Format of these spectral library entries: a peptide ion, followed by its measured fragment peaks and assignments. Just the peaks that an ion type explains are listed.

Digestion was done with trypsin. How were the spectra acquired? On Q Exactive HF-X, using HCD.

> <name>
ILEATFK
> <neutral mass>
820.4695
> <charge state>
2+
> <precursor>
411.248
mz | height | assignment
:--- | :--- | :---
102.0569 | 187 | imm E
120.0829 | 215 | imm F
129.1043 | 286 | y1-H2O
130.0885 | 102 | y1-NH3
147.1151 | 238 | y1
199.1834 | 999 | a2
225.1264 | 152 | y4-NH3++
227.1787 | 259 | b2
276.1745 | 44 | y2-H2O
284.1279 | 100 | internal EAT-H2O
294.1855 | 275 | y2
302.1373 | 79 | internal EAT
395.2344 | 163 | y3
466.2729 | 233 | y4
577.3030 | 224 | y5-H2O
595.3171 | 955 | y5
708.4026 | 835 | y6
END
Certainty: 99%

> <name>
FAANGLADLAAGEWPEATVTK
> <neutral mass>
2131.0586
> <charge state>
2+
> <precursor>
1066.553
mz | height | assignment
:--- | :--- | :---
120.0828 | 176 | imm F
129.1043 | 87 | y1-H2O
147.1149 | 137 | y1
191.1208 | 115 | a2
219.1161 | 225 | b2
243.1113 | 74 | internal ANG
248.1639 | 214 | y2
285.1602 | 120 | internal NGL
290.1542 | 103 | b3
298.1443 | 99 | internal PEA
347.2342 | 143 | y3
356.1969 | 82 | internal ANGL
404.1979 | 97 | b4
444.1941 | 202 | b5-NH3
448.2834 | 209 | y4
461.2209 | 112 | b5
519.3232 | 198 | y5
546.3133 | 120 | a6
557.2800 | 312 | b6-NH3
574.3080 | 97 | b6
628.3156 | 208 | b7-NH3
743.3473 | 137 | b8-NH3
745.4197 | 999 | y7
760.3745 | 164 | b8
855.4441 | 82 | b9-H2O
856.4346 | 128 | b9-NH3
873.4559 | 84 | b9
916.5048 | 121 | a10
926.4857 | 79 | b10-H2O
927.4760 | 75 | b10-NH3
931.5007 | 415 | y8
944.4909 | 80 | b10
1060.5479 | 109 | y9
1117.5669 | 665 | y10
1188.6052 | 650 | y11
1259.6445 | 584 | y12
1372.7350 | 177 | y13
1487.7598 | 270 | y14
1558.7987 | 337 | y15
END
Certainty: 99%

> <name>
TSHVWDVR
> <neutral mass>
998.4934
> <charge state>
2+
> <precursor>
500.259
mz | height | assignment
:--- | :--- | :---
110.0733 | 235 | imm H
158.0945 | 32 | y1-NH3
161.0946 | 53 | a2
175.1217 | 172 | y1
209.1430 | 95 | internal HV-CO
225.1017 | 50 | internal SH
237.1383 | 118 | internal HV
257.1644 | 27 | y2-NH3
274.1914 | 999 | y2
308.1400 | 121 | b3-H2O
326.1505 | 259 | b3
389.2186 | 35 | y3
397.2227 | 48 | a4
406.2205 | 220 | y6++
425.2206 | 100 | b4
449.7376 | 62 | y7++
491.2591 | 27 | p-H2O++
538.2484 | 104 | internal HVWD
575.3023 | 269 | y4
674.3718 | 285 | y5
726.3310 | 86 | b6
811.4341 | 65 | y6
END
Certainty: 90%

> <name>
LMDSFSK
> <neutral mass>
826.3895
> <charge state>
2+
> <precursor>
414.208
mz | height | assignment
:--- | :--- | :---
104.0548 | 449 | imm M
120.0827 | 383 | imm F
129.1044 | 692 | y1-H2O
130.0883 | 242 | y1-NH3
147.1151 | 463 | y1
207.1150 | 87 | internal SF-CO
216.1376 | 106 | y2-H2O
217.1403 | 841 | a2
234.1488 | 438 | y2
235.1118 | 52 | internal SF
245.1350 | 80 | b2
332.1296 | 108 | internal DSF-H2O
334.1104 | 79 | internal MDS
350.1407 | 54 | internal DSF
381.2187 | 160 | y3
437.1718 | 67 | internal DSFS
468.2520 | 355 | y4
565.2698 | 77 | y5-H2O
583.2810 | 999 | y5
696.3109 | 56 | y6-H2O
714.3212 | 763 | y6
END
Certainty: 99%